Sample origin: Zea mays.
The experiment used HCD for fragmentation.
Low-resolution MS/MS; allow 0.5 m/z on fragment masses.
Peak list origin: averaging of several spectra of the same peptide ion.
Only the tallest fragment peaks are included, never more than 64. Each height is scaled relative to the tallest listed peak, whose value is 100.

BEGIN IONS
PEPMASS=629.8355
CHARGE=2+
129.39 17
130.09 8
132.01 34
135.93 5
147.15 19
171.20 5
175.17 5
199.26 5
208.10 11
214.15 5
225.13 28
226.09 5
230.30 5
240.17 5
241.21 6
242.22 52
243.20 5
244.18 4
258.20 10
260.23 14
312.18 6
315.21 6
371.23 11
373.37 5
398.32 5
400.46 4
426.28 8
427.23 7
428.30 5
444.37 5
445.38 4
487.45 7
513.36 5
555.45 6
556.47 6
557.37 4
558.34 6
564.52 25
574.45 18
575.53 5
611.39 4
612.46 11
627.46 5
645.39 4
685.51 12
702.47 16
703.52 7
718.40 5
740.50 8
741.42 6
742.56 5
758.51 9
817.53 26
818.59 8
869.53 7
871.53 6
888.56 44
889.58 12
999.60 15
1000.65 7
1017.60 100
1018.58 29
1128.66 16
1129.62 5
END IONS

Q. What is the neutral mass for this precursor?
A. 1257.656 Da, where the mass equals 2 times (m/z − 1.00728).

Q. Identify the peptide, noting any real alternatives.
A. LQEADQSNILK - 0.99

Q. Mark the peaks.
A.
130.09 y1-NH3
147.15 y1
214.15 a2
225.13 b2-NH3
242.22 b2
260.23 y2
371.23 b3
373.37 y3
487.45 y4
556.47 y5-H2O
564.52 y10-H2O²⁺
574.45 y5
575.53 y5 iso1
685.51 y6-NH3 or b6
702.47 y6
703.52 y6 iso1
817.53 y7
818.59 y7 iso1
869.53 b8-NH3
871.53 y8-NH3
888.56 y8
889.58 y8 iso1
999.60 b9 or y9-H2O
1017.60 y9
1018.58 y9 iso1
1128.66 y10-NH3
1129.62 y10-NH3 iso1

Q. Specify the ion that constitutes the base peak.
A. The peak at m/z 1017.60 comes from y9, that is, the last 9 residues (EADQSNILK), charge 1+.